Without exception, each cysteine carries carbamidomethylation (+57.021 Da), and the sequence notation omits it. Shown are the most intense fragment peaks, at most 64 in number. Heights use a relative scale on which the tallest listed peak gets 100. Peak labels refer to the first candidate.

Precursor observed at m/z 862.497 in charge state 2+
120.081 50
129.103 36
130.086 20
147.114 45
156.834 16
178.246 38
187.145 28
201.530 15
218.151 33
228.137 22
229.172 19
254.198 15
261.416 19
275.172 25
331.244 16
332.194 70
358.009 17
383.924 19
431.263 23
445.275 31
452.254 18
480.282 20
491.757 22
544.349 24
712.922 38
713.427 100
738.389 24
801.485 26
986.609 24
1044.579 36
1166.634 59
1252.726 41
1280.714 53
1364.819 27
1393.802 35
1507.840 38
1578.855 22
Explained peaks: F immonium (120.08), y1-H2O (129.10), y1-NH3 (130.09), y1 (147.11), y2 (218.15), y3 (275.17), y4 (332.19), y5 (445.28), b9^2 (491.76), y14^2 (712.92), b7 (738.39), y10 (986.61), b11 (1166.63)
ID: ALDNPARPFLAILGGAK (prob. 99%)
Modified residues: none
Cleavages seen: 9 of 16
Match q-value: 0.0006
Protein's organism: Caenorhabditis elegans
Order taken from the database: A1-D3, N4-R7, P8-F9, L10-A11

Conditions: The origin of the sample is Caenorhabditis elegans. Conditions of this sample: material: whole body; genotype: wild type; treatment: Pseudomonas lurida MYb11; time: 12 h post L4 (young adult); medium: peptone-free medium plates. The digestion used trypsin. MS/MS on Orbitrap Fusion Lumos, fragmentation by HCD.